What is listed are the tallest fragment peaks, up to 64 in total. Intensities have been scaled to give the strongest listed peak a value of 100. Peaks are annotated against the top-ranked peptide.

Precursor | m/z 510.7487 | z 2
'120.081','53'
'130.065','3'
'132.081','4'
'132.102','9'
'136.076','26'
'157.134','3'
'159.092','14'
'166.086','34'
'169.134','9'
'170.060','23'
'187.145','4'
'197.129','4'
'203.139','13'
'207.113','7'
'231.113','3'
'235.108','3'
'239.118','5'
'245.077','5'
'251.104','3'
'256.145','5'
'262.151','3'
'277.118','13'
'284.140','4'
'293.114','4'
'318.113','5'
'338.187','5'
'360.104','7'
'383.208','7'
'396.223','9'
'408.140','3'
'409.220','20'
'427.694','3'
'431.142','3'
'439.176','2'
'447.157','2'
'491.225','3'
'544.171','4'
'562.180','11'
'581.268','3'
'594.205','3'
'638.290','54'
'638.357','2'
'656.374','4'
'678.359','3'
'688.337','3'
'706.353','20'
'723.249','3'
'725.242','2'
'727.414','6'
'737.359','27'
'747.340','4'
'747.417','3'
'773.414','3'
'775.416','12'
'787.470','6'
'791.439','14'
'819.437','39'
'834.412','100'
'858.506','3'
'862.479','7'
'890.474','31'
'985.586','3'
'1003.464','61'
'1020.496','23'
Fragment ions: 166.086 = y1 | 409.220 = y3 | 581.268 = y5 | 638.290 = y6 | 737.359 = y7 | 834.412 = y8 | 284.140 = b2 | 383.208 = b3 | 256.145 = a2 | 1020.496 = precursor | 169.134 = internal-PV-CO | 197.129 = internal-PV | 120.081 = immonium F | 159.092 = immonium W
Leading candidate: WPVGGDSRF
Confidence in the match: almost certain, 99%
Alternatives: nothing close
PTMs: none
Formula: C47H65N13O13
Theoretical neutral mass: 1019.4825 Da
Explained intensity: 46%
Bond coverage: 6 of 8
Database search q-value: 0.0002
Taxon: Homo sapiens
Order not fixed by the main ion series: G5-D6, S7-R8
Apparently also in the isolation window: YAVRDTIAL [z=2] - 132.102 = y1 | 203.139 = y2 | 235.108 = b2 | 706.353 = b6 | 787.470 = y7 | 819.437 = b7 | 858.506 = y8 | 890.474 = b8

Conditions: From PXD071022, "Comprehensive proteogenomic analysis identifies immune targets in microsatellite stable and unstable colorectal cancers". The sample was sourced from Homo sapiens. Conditions of this sample: material: primary tumor tissue (rectum); clinical group: rectum adenocarcinoma; extract: HLA class I peptides (W6/32 immunoprecipitation). These peptides were analyzed without prior protease digestion. These spectra were measured on Orbitrap Ascend.